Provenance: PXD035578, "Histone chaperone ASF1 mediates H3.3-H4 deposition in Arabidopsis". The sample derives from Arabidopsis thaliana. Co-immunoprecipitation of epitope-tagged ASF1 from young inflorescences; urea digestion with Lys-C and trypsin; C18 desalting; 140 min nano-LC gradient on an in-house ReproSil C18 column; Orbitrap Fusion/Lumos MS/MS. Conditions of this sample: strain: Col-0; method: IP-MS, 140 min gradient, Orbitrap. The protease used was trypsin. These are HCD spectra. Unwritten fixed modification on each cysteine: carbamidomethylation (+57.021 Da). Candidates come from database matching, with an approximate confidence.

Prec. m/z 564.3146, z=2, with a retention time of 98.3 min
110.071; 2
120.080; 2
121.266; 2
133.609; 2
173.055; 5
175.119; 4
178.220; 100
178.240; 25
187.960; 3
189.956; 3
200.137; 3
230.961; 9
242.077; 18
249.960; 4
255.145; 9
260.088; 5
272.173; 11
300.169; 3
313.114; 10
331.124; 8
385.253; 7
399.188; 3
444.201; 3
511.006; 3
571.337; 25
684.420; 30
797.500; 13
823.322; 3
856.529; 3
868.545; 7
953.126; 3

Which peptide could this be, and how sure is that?
DGSAIIWIPR (0.99)

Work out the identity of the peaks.
- y5, 684.42
- y4, 571.34
- b3-H2O, 242.08
- y6, 797.50
- y2, 272.17
- b4-H2O, 313.11
- y2-NH3, 255.15
- b4, 331.12
- y7, 868.55
- y3, 385.25
- b3, 260.09
- b2, 173.06
- y1, 175.12
- b5, 444.20
- int. IW, 300.17

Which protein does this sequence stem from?
Bromo domain-containing protein (C24_LOCUS25021, A0A5S9YCR6), residues 529 to 538 (not unique: other genes encoding it, 3).

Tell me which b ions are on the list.
b2, b3, b4 and b5.